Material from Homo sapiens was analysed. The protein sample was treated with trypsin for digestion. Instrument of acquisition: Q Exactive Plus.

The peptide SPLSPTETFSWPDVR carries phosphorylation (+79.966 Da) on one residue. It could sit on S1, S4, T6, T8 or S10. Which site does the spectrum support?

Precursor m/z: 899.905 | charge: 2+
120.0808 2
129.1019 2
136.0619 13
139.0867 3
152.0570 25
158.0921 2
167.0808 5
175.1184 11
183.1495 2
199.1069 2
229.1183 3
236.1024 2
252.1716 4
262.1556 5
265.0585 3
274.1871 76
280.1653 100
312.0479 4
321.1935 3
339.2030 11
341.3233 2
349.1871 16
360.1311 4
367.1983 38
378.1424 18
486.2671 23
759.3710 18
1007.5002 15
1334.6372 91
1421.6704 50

b2+ at 265.0585, b3+ at 378.1424 and y12+ at 1421.6704 can be matched with the modification on S1, but not with it on S4. The fragment evidence, b3+ at 378.1424, y11+ at 1334.6372 and y12+ at 1421.6704, agrees with S1 but not with T6. Judged by b3+ at 378.1424, y11+ at 1334.6372 and y12+ at 1421.6704, the fit is to S1 and not to T8. The modification is placed on S1, which gives S(ph)PLSPTETFSWPDVR.

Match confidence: firm
Assignments:
b3-H3PO4+: 280.17
y11+: 1334.64
y2+: 274.19
y12+: 1421.67
b4-H3PO4+: 367.20
y4+: 486.27
b3+: 378.14
y6+: 759.37
y8+: 1007.50
y1+: 175.12
b2-H3PO4+: 167.08
b3-H2O+: 360.13
b2+: 265.06
immonium F: 120.08
internal PT: 199.11
y1-NH3+: 158.09